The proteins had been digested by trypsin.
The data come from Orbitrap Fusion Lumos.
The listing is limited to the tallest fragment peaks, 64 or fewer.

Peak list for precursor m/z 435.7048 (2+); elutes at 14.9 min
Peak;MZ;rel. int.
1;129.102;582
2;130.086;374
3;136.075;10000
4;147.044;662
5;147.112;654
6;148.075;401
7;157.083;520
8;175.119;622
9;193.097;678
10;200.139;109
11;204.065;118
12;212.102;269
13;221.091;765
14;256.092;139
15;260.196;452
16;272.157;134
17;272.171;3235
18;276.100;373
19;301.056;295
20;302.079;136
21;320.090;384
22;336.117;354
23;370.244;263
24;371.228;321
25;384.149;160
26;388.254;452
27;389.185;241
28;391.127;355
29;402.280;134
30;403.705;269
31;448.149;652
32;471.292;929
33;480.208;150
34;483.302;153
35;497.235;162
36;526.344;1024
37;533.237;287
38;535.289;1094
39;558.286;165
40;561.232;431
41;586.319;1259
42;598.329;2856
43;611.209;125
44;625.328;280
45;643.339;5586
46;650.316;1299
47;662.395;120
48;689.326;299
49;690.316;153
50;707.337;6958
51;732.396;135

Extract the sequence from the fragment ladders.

Precursor at m/z 435.7048 and 2+, hence neutral mass 869.395 Da.

Beginning at water plus a proton (19.018), read the y ions from the C-terminus:
y1 147.112: +128.094 = K
y2 260.196: +113.084 = L/I
y3 388.254: +128.058 = Q
y4 535.289: +147.035 = M(+15.99)
y5 650.316: +115.027 = D
y6 707.337: +57.021 = G
Taking the last y ion from MH+ leaves 163.07 = Y

b series read N-terminus first; origin at a proton (1.007):
b2 221.091: +220.084 = a gap (could be G + Y, in either order)
b3 336.117: +115.026 = D
b5 611.209: +275.092 = a gap (could be M(+15.99) + Q, in either order)
Step from the final b ion to the whole peptide (MH+ - H2O): 241.18 = a gap (could be K + L/I, in either order)

Matched to YGDM[Oxidation]QLK, 869.395 Da calc. Note that the steps do not separate L from I.

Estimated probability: 99%
Ion assignments: 129.102 (y1-H2O); 130.086 (y1-NH3); 136.075 (immonium Y); 147.112 (y1); 193.097 (a2); 221.091 (b2); 260.196 (y2); 276.100 (internal M[Oxidation]Q); 320.090 (internal GDM[Oxidation]); 336.117 (b3); 370.244 (y3-H2O); 371.228 (y3-NH3); 388.254 (y3); 389.185 (internal M[Oxidation]QL); 391.127 (internal DM[Oxidation]Q); 403.705 (precursor-CH4SO++); 448.149 (internal GDM[Oxidation]Q); 471.292 (y4-CH4SO); 535.289 (y4); 586.319 (y5-CH4SO); 611.209 (b5); 643.339 (y6-CH4SO); 650.316 (y5); 689.326 (y6-H2O); 690.316 (y6-NH3); 707.337 (y6)